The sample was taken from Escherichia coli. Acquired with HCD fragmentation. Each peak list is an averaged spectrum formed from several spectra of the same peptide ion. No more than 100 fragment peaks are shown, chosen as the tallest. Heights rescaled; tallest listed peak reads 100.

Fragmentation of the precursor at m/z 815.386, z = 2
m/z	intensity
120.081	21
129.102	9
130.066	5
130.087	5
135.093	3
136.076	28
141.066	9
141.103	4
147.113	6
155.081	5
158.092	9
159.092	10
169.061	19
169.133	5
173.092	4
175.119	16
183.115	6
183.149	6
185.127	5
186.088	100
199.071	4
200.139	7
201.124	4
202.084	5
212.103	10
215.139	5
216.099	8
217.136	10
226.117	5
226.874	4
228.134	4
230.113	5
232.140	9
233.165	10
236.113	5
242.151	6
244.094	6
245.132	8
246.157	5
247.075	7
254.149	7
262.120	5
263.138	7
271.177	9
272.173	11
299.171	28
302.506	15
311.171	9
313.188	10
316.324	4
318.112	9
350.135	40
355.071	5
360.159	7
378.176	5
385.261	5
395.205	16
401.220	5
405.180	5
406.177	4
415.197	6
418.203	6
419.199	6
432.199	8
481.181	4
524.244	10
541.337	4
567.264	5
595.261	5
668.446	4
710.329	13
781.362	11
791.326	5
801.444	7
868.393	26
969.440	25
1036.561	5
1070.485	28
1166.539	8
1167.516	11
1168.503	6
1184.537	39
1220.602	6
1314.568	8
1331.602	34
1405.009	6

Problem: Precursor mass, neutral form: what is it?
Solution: A neutral mass of 1628.757 Da follows from (m/z − 1.00728) × 2.

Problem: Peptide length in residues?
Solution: 14 residues in total.

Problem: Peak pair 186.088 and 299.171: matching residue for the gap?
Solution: The spacing of 113.083 matches leucine or isoleucine (L/I), whose residue mass is 113.084.

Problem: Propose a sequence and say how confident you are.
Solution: ANIFNTTSAWEYGR 0.99

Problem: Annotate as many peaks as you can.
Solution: 120.081 -> imm F, 136.076 -> imm Y, 158.092 -> a2, 159.092 -> imm W, 169.061 -> b2-NH3, 175.119 -> y1, 186.088 -> b2, 200.139 -> internal NI-CO, 216.099 -> internal NT, 228.134 -> internal NI, 232.140 -> y2, 262.120 -> internal FN, 271.177 -> a3, 299.171 -> b3, 350.135 -> internal EYG, 378.176 -> y3-NH3, 395.205 -> y3, 524.244 -> y4, 710.329 -> y5, 781.362 -> y6, 868.393 -> y7, 969.440 -> y8, 1070.485 -> y9, 1167.516 -> y10-NH3, 1168.503 -> y10-NH3 13C, 1184.537 -> y10, 1314.568 -> y11-NH3, 1331.602 -> y11

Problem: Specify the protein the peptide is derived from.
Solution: Trifunctional NAD biosynthesis/regulator protein NadR (nadR, P27278), residues 252 to 265.

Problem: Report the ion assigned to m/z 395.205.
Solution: m/z 395.205: y3, the last 3 residues (YGR), charge 1+.

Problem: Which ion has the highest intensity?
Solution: It is b2 at m/z 186.088: the first 2 residues (AN), charge 1+.